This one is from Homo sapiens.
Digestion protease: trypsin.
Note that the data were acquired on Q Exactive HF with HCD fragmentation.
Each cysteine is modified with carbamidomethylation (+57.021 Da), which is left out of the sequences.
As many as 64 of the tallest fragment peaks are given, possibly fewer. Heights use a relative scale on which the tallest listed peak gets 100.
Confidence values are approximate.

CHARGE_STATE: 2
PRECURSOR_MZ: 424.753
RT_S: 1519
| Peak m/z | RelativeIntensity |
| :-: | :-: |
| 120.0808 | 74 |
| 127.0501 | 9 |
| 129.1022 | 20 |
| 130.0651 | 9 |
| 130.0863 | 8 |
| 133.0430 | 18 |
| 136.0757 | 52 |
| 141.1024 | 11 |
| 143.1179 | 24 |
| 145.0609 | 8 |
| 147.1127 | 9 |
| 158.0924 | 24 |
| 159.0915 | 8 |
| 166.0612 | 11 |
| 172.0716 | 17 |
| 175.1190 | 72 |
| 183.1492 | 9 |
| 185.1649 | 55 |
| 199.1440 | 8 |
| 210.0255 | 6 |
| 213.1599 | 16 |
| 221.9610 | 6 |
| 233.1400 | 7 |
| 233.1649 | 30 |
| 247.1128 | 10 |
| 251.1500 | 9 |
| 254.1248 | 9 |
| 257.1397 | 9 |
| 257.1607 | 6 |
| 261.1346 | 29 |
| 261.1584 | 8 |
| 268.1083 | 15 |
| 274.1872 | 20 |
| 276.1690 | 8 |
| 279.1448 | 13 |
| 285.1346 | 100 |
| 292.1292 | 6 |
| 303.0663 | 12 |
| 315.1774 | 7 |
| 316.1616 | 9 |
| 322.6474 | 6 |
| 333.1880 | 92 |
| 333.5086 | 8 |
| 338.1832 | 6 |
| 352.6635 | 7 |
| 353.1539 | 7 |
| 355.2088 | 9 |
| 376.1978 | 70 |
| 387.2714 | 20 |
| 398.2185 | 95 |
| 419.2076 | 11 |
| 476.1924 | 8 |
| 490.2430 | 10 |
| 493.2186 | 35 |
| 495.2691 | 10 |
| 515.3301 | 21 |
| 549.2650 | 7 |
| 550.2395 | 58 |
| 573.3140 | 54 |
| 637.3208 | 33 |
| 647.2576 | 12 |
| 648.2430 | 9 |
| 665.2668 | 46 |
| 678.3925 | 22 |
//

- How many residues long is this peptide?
  7 residues.

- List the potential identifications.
  1) GLYQLVR [high, 98%]

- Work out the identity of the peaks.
  175.12 y1
136.08 imm Y
158.09 y1-17
143.12 a2
678.39 y5
515.33 y4
387.27 y3
274.19 y2
316.16 b3-18
257.16 y2-17

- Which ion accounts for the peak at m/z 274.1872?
  Ion y2 is the peak at m/z 274.1872: the last 2 residues (VR), charge 1+.